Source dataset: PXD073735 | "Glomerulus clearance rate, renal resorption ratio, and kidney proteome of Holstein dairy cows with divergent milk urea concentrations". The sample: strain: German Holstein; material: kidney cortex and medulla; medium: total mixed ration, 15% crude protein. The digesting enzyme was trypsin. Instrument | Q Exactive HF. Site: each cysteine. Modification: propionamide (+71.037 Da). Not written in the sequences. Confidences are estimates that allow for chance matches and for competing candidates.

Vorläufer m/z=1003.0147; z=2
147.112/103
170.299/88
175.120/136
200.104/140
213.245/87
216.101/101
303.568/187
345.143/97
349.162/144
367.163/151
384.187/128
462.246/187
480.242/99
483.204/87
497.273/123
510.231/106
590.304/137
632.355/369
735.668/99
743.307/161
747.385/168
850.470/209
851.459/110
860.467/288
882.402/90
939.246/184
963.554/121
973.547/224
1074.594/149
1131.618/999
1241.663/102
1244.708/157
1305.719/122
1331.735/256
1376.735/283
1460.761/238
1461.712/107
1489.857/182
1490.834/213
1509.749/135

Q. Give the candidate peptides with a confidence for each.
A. LSSQEESIGTLLDGIICR (0.99)

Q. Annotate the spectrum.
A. [(175.120, "y1"), (349.162, "y2"), (462.246, "y3"), (632.355, "y5"), (743.307, "b7-H2O"), (747.385, "y6"), (860.467, "y7"), (973.547, "y8"), (1074.594, "y9"), (1131.618, "y10"), (1244.708, "y11"), (1331.735, "y12"), (1460.761, "y13")]

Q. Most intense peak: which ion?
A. Identity of m/z 1131.618: y10 - the last 10 residues (GTLLDGIICR), charge 1+.

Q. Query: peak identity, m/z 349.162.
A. m/z 349.162 represents y2, namely the last 2 residues (CR), charge 1+.